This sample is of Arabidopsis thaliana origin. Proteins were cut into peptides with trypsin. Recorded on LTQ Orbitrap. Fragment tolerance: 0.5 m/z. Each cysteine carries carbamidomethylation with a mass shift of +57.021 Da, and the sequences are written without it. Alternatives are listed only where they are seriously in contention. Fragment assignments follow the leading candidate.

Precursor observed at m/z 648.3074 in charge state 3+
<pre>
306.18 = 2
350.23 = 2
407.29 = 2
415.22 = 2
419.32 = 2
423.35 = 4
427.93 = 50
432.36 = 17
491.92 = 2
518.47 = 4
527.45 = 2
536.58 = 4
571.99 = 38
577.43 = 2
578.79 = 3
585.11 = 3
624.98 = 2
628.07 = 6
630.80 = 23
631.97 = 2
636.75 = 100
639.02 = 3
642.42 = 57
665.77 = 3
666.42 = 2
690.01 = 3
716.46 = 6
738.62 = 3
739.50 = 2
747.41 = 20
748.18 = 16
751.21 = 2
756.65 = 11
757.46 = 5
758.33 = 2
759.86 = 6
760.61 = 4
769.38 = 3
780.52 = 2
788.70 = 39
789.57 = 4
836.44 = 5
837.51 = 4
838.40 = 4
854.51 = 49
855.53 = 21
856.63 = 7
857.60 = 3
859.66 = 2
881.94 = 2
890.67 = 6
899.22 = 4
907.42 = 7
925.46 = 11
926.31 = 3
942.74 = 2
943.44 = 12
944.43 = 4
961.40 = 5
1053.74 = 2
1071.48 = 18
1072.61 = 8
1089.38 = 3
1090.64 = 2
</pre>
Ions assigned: 350.23 = b3-H2O | 407.29 = b4-H2O | 427.93 = y8++ | 432.36 = y4 | 491.92 = y9++ | 571.99 = y17+++ | 578.79 = y11++ | 716.46 = y14++ | 747.41 = b15-H2O++ | 756.65 = b15++ | 759.86 = y15++ | 769.38 = b8-H2O | 788.70 = y16++ | 836.44 = y8-H2O | 854.51 = y8 | 855.53 = y8 isotope | 907.42 = y18++ | 943.44 = b10-H2O | 944.43 = b10-H2O isotope | 961.40 = b10 | 1071.48 = b11-H2O | 1072.61 = b11-H2O isotope
Match: ETHGSTSSSSKPPLDGNNK
Reliability: almost certain, 99%
Also possible: none
Precursor error: -1.3 ppm; Share of listed intensity explained: 51%; Species: Arabidopsis thaliana; Precursor neutral mass: 1941.900 Da